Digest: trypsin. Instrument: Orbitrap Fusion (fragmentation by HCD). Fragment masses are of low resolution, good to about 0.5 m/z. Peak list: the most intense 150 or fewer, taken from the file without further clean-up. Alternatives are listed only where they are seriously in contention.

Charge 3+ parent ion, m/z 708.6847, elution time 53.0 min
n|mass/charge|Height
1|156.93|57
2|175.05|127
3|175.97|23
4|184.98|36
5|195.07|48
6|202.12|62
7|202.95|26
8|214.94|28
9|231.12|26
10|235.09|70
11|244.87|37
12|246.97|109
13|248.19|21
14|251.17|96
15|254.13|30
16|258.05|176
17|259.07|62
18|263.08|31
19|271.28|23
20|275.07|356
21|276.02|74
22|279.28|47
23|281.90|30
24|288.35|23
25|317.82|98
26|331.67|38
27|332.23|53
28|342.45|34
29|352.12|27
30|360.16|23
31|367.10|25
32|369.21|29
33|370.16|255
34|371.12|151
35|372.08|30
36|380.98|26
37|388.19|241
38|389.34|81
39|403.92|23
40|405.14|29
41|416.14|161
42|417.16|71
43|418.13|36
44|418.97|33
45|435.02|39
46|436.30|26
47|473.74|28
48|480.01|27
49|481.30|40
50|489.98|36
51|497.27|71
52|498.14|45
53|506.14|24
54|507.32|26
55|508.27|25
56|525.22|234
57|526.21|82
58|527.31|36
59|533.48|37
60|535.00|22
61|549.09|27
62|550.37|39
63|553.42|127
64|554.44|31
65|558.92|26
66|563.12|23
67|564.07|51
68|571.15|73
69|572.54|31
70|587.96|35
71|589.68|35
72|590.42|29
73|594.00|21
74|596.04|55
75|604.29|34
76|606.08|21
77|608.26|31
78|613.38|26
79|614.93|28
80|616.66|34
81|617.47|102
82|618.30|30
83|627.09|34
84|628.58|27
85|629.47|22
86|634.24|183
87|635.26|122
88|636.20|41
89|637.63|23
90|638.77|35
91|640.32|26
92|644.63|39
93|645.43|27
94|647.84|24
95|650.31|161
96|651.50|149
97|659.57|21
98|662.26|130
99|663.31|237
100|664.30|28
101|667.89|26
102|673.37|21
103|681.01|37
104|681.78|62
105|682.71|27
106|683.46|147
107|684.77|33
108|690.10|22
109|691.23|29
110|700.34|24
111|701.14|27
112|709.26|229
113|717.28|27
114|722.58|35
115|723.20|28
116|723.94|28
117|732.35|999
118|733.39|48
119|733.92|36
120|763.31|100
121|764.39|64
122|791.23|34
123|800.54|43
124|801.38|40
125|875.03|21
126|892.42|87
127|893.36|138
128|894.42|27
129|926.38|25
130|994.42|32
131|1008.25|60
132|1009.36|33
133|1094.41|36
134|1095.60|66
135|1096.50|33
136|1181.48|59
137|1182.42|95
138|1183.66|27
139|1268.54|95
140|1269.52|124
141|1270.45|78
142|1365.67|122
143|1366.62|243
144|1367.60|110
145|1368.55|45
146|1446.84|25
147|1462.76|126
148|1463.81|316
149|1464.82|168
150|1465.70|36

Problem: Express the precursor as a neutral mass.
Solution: Result 2123.032 Da; calc: (m/z − 1.00728) × 3.

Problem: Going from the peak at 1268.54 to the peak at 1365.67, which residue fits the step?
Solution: The separation is 97.13, consistent with proline (P) at residue mass 97.05.

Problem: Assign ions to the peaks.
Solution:
175.05: y1
650.31: y5
763.31: y6
892.42: y7
1094.41: y9
1181.48: y10
1268.54: y11
1365.67: y12
683.46: y12++
1462.76: y13
732.35: y13++
663.31: y17+++
275.07: b2
388.19: b3
525.22: b4
662.26: b5
258.05: b2-NH3
370.16: b3-H2O
360.16: a3
634.24: a5
389.34: b3 13C
526.21: b4 13C
764.39: y6 13C

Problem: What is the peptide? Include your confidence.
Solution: HHLHHPPSSSDEISQFLR
Match probability: 99%
Not ruled out: none found